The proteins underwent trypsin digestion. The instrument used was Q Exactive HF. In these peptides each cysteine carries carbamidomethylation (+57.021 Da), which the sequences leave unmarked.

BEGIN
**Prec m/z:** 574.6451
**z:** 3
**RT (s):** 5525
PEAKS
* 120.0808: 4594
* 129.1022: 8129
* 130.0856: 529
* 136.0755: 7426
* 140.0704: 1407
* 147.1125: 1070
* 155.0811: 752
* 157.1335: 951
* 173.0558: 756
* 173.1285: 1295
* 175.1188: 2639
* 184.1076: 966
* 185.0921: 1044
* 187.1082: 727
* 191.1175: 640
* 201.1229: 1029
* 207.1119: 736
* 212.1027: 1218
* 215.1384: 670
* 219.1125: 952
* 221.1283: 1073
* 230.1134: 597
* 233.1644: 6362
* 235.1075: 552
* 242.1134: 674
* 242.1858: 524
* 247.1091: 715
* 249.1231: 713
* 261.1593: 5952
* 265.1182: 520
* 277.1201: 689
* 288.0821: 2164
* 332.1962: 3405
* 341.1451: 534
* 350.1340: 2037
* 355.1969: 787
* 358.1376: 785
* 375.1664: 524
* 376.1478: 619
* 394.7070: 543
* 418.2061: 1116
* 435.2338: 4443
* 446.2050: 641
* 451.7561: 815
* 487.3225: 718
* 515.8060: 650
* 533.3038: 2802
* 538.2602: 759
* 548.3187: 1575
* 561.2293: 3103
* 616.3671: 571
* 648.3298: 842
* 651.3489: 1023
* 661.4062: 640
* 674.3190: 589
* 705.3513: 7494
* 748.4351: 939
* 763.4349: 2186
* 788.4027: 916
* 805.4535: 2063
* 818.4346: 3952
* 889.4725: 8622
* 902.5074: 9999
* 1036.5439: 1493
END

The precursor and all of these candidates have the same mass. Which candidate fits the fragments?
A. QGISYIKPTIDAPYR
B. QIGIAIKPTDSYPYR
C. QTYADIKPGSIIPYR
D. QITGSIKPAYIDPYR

Candidate C, QTYADIKPGSIIPYR.

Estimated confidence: 0.99
Peak assignments: 902.5074 -> y8 | 136.0755 -> immonium Y | 435.2338 -> y3 | 561.2293 -> b5-H2O | 175.1188 -> y1 | 805.4535 -> y7 | 350.1340 -> int YAD | 548.3187 -> y4 | 212.1027 -> b2-H2O | 418.2061 -> y3-NH3 | 748.4351 -> y6 | 451.7561 -> y8 2+ | 355.1969 -> int PGSI | 242.1134 -> int PGS | 515.8060 -> y9 2+ | 446.2050 -> b4-H2O | 661.4062 -> y5 | 376.1478 -> b3-NH3 | 230.1134 -> b2 | 674.3190 -> b6-H2O | 375.1664 -> b3-H2O